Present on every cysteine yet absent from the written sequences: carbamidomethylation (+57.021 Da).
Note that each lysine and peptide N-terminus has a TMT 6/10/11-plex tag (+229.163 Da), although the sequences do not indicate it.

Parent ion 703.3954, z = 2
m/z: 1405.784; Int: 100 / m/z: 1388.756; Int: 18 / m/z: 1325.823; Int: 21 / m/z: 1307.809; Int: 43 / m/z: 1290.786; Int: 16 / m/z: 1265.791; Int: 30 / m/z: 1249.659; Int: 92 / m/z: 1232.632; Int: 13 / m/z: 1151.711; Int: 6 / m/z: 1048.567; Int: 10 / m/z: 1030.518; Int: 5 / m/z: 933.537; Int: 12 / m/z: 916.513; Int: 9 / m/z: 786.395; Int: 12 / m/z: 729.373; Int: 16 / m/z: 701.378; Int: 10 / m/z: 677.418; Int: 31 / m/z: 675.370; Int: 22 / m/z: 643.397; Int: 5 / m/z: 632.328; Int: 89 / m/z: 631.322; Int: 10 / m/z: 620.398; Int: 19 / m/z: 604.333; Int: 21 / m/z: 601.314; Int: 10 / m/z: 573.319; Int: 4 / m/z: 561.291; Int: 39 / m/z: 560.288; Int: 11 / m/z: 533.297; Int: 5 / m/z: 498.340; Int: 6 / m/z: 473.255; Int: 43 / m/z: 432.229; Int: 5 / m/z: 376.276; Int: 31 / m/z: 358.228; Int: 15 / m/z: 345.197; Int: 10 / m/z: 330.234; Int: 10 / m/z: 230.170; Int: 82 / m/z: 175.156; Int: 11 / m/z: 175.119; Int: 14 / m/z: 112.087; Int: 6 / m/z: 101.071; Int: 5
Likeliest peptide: QDQQGPFK
Conf.: 0.99
Lower-ranked matches: none found
Calculated mass: 1404.7767 Da | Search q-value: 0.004 | Protein: Mucin-5AC (MUC5AC, P98088) | Observed mass: 1404.776 Da | Cleavage: one end was not made by the enzyme | Stretches of unproven order: P6-F7
Matched peaks: 1405.784 (parent), 230.170 (tag ion), 473.255 (b2), 677.418 (y4), 376.276 (y1), 620.398 (y3), 729.373 (b4), 358.228 (b1), 786.395 (b5), 933.537 (y6), 601.314 (b3), 1048.567 (y7), 701.378 (a4), 330.234 (a1), 916.513 (y6-NH3), 1030.518 (b7), 101.071 (Q immonium), 573.319 (a3)

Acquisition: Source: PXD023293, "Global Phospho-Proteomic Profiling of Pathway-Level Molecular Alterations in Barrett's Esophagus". Sample organism: Homo sapiens. Conditions of this sample: material: esophageal biopsy; multiplexed: Barrett's esophagus, paired adjacent normal and non-Barrett's control biopsies. The sample was digested using trypsin. Tandem mass spectra were obtained on Q Exactive HF-X. Peaks come from MaxQuant's processed lists, in which most multiply charged fragments are given as 1+.